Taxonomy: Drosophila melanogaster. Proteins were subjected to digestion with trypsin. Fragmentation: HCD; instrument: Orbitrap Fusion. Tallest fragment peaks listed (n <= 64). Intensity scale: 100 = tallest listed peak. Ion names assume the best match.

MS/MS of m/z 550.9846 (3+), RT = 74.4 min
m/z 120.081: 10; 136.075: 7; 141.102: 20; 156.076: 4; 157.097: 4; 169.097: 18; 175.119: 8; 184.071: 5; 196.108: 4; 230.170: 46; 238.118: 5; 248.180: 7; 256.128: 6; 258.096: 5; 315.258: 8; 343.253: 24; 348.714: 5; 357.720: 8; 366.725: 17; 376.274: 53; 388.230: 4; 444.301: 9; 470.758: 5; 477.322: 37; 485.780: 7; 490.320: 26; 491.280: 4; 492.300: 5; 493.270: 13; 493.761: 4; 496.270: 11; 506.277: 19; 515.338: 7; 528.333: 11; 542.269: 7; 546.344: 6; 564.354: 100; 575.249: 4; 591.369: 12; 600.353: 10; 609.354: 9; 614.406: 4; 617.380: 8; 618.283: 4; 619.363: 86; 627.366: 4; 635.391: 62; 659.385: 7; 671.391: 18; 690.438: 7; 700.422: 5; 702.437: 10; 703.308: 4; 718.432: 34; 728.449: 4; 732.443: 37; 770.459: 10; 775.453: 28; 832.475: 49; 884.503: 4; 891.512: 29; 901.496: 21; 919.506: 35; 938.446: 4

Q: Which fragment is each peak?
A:
mz,ion
376.274,y1
477.322,y2
564.354,y3
635.391,y4
732.443,y5
366.725,y5^2+
343.253,b1
490.320,b2
619.363,b3
718.432,b4
775.453,b5
832.475,b6
919.506,b7
546.344,y3-18
617.380,y4-18
357.720,y5-18^2+
700.422,b4-18
901.496,b7-18
315.258,a1
591.369,a3
690.438,a4
891.512,a7
141.102,internal PA-28
157.097,internal VG
169.097,internal PA
238.118,internal SPA-18
256.128,internal SPA
120.081,imm. F
230.170,tag ion

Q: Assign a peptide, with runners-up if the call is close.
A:
1) [TMT6plex]-LFEVGGSPASTK[TMT6plex]: secure

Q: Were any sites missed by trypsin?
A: No missed cleavages.

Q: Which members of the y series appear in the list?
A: y1, y2, y3, y4 and y5.